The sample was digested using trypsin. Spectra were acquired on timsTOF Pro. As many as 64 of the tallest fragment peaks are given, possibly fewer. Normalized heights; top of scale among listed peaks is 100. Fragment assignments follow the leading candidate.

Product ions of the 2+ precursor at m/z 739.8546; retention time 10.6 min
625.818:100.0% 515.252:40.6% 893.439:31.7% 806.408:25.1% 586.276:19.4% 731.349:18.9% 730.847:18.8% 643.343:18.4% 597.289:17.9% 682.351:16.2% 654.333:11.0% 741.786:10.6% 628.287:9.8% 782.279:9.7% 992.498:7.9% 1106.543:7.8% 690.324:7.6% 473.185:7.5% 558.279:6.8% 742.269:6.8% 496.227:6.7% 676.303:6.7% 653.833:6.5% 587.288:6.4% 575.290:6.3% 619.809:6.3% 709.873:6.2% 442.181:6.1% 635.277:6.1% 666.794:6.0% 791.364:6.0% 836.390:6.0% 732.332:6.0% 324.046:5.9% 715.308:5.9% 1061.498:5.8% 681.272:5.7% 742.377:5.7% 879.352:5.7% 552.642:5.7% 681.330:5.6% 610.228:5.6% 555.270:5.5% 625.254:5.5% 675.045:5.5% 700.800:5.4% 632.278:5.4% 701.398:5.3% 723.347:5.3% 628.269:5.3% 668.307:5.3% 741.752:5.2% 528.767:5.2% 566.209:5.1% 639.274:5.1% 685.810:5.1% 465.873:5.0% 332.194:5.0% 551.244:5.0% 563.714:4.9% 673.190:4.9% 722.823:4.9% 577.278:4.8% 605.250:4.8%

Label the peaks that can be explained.
515.252 y4, 643.343 y5 +K, 806.408 y6 +Y, 893.439 y7 +S, 992.498 y8 +V, 1106.543 y9 +N, 597.289 y10++ +S, 653.833 y11++ +I, 682.351 y12++ +G, 586.276 b6, 1061.498 b10, 558.279 a6, 730.847 precursor-H2O++, 731.349 precursor-NH3++

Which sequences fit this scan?
DGISNVSYKPNER
P(correct): 0.99